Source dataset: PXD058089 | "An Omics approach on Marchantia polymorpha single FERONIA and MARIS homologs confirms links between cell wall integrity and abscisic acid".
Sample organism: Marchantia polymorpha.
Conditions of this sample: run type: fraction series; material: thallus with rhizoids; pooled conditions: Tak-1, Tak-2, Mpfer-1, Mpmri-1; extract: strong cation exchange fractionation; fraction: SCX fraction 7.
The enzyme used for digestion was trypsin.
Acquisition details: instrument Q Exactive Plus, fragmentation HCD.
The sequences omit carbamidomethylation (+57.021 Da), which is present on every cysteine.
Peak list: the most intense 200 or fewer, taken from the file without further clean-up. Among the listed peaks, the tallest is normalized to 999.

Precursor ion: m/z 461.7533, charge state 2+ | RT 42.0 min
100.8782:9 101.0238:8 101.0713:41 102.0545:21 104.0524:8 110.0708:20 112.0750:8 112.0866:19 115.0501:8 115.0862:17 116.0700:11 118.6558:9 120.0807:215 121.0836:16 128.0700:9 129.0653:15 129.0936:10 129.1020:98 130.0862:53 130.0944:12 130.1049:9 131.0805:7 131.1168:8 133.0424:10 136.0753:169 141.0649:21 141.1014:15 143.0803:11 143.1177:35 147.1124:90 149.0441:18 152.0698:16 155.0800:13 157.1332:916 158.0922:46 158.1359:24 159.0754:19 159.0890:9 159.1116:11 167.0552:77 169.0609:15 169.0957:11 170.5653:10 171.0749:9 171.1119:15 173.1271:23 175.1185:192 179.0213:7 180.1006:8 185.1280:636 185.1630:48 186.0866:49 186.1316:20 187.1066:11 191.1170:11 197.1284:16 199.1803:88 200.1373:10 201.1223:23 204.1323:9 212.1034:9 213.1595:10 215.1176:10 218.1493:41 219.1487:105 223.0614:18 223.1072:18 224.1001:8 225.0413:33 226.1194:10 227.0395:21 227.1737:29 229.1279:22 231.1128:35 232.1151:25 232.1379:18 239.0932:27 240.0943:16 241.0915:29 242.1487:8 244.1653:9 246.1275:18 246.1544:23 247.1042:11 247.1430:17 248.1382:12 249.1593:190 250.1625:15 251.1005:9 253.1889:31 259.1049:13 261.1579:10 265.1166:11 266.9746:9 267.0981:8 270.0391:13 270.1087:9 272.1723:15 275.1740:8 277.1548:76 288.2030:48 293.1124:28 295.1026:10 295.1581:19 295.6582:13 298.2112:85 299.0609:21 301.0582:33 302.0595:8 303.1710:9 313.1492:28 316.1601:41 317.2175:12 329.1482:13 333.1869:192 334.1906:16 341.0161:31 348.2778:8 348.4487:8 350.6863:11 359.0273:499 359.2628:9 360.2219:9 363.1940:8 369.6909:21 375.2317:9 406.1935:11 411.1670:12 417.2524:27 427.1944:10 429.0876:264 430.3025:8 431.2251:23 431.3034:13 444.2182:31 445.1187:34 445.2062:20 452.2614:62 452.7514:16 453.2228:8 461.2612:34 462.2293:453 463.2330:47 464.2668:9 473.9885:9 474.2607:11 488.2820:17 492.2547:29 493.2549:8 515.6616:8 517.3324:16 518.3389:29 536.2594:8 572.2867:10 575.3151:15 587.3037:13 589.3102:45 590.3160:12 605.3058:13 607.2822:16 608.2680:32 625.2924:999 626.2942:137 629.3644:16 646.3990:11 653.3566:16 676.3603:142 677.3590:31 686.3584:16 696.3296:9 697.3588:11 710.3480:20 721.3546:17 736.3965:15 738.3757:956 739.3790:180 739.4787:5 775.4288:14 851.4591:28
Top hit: ALLYESAR
Reliability: 99%
Modified residues: none | Elemental formula: C41H67N11O13 | Matched intensity: 57% | Bonds covered: 6 of 7 | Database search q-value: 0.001 | Source protein: RING-type domain-containing protein (MARPO_0042s0033, A0A2R6X1K1) | Position in protein: 72-79 | Measured neutral mass: 921.492 Da
Fragment assignments: 102.0545 -> imm(E); 112.0866 -> imm(R-NH3); 131.0805 -> int SA-CO; 136.0753 -> imm(Y); 141.0649 -> int SA-H2O; 157.1332 -> a2; 158.0922 -> y1-NH3; 158.1359 -> a2 isotope; 159.0754 -> int SA; 175.1185 -> y1; 185.1280 -> b2; 186.1316 -> b2 isotope; 199.1803 -> int LL-CO; 223.1072 -> y4-NH3^2; 227.1737 -> int LL; 229.1279 -> y2-NH3; 246.1544 -> y2; 249.1593 -> int LY-CO; 250.1625 -> int LY-CO isotope; 265.1166 -> int YE-CO; 277.1548 -> int LY; 293.1124 -> int YE; 298.2112 -> b3; 313.1492 -> y5^2; 316.1601 -> y3-NH3; 333.1869 -> y3; 334.1906 -> y3 isotope; 369.6909 -> y6^2; 406.1935 -> int LYE; 444.2182 -> y4-H2O; 445.2062 -> y4-NH3; 452.7514 -> parent-H2O^2; 607.2822 -> y5-H2O; 608.2680 -> y5-NH3; 625.2924 -> y5; 626.2942 -> y5 isotope; 721.3546 -> y6-NH3; 738.3757 -> y6; 739.3790 -> y6 isotope; 851.4591 -> y7